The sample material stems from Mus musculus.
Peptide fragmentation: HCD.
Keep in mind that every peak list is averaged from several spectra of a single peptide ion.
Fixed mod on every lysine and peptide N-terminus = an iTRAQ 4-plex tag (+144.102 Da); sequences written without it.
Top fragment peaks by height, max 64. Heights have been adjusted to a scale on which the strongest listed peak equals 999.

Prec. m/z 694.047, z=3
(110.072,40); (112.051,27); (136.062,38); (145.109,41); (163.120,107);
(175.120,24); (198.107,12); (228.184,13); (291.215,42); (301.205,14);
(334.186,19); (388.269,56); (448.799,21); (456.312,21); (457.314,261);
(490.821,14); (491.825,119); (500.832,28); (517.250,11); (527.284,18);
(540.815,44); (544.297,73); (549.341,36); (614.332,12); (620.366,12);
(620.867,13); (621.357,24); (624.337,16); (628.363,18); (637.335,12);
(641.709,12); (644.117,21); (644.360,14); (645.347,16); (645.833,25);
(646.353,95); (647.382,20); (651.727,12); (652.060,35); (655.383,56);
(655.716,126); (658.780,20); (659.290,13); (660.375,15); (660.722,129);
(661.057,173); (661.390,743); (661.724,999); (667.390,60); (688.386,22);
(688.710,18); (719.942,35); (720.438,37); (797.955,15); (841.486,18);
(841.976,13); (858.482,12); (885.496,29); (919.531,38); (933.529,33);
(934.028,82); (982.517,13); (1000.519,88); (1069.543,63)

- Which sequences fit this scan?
    RAGDVLEDS(ph)PKRPK - very high, 99%

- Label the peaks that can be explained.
  291.22,y1
388.27,y2
457.31,y5++
540.82,y6++
544.30,b4
885.50,b7
1000.52,b8
448.80,y5-NH3++
491.83,y6-H3PO4++
549.34,y7-H3PO4++
719.94,y10-H3PO4++
841.49,y13-H3PO4++
982.52,b8-H2O
1069.54,b9-H3PO4
797.96,b12-H3PO4++
661.39,p-H3PO4+++
145.11,cleaved tag
661.72,p-H3PO4+++ 13C
720.44,y10-H3PO4++ 13C
841.98,y13-H3PO4++ 13C

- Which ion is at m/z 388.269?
  At m/z 388.269: y2, corresponding to the last 2 residues (PK), charge 1+.

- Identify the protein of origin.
  Hepatoma-derived growth factor (Hdgf, P51859), residues 157 to 170.

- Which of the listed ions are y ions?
  y1, y2, y5 and y6.

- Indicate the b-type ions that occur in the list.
  b4, b7 and b8.